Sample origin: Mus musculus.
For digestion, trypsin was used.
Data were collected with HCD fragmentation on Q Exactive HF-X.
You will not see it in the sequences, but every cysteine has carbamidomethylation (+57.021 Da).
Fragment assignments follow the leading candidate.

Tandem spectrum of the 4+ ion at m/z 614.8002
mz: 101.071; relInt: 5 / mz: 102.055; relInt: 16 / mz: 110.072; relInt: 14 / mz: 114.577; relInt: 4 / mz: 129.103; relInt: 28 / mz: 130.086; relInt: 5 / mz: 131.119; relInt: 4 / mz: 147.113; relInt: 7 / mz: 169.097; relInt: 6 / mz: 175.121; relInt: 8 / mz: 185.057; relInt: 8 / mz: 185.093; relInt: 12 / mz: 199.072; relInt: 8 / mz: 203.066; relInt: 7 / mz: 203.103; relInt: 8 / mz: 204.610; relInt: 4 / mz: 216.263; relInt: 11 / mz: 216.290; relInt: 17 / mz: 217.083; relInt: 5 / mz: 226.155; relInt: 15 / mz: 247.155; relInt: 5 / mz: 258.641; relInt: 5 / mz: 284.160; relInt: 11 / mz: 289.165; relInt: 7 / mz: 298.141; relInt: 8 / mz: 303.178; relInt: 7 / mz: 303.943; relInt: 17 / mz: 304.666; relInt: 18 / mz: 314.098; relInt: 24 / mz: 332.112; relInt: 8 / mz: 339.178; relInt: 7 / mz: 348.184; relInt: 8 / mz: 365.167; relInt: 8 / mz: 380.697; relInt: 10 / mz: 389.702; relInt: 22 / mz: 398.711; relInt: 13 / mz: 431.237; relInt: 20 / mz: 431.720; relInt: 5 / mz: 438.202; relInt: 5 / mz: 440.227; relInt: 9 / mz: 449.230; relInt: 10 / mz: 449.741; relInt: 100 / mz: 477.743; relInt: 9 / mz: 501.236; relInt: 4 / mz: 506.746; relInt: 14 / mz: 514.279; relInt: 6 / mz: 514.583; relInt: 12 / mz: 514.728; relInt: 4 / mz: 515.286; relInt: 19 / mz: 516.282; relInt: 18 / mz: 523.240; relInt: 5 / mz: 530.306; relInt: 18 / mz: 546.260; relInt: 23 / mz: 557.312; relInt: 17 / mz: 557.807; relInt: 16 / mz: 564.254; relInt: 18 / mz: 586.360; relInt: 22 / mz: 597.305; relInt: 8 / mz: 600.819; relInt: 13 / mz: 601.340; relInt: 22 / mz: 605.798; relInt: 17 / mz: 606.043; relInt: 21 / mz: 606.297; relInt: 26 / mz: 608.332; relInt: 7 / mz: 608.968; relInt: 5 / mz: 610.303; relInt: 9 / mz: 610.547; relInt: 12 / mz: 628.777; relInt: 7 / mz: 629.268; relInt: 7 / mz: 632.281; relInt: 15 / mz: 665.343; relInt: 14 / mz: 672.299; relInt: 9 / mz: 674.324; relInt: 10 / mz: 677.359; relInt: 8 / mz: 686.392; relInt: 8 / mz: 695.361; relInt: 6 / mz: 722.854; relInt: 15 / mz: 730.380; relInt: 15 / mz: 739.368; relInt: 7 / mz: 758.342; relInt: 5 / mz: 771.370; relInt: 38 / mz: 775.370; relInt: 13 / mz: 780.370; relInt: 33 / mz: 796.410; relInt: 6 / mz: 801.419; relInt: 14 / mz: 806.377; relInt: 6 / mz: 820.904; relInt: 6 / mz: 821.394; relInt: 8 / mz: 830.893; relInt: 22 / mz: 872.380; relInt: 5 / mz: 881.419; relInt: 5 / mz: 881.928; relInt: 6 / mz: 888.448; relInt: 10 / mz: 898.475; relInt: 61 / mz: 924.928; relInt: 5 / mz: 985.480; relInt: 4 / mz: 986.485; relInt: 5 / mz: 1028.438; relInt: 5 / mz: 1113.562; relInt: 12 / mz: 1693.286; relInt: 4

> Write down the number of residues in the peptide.
22 residues long.

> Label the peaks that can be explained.
175.12 y1 +R
303.18 y2 +Q
431.24 y4 +GA
546.26 y5 +N[+0.9840]
674.32 y6 +Q
775.37 y7 +T
888.45 y8 +L
557.31 y10++ +PK
600.82 y11++ +S
665.34 y12++ +E
722.85 y13++ +D
780.37 y14++ +D
830.89 y15++ +T
881.42 y16++ +T
924.93 y17++ +S
204.61 b3++ +HRN
608.33 b5 +LS
304.67 b5++
695.36 b6 +S
348.18 b6++
796.41 b7 +T
398.71 b7++
449.23 b8++ +T
506.75 b9++ +D
564.25 b10++ +D
628.78 b11++ +E
672.30 b12++ +S
758.34 y7-NH3
771.37 y14-H2O++
677.36 b6-H2O
339.18 b6-H2O++
389.70 b7-H2O++
440.23 b8-H2O++
610.30 parent-H2O++++
610.55 parent-NH3++++
314.10 internal-TDD-H2O
332.11 internal-TDD
101.07 imm Q
102.06 imm E
110.07 imm H
881.93 y16++ isotope

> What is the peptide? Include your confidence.
#1 HRNLSSTTDDESPKLTQN[+0.9840]GAQR (confidence 99%)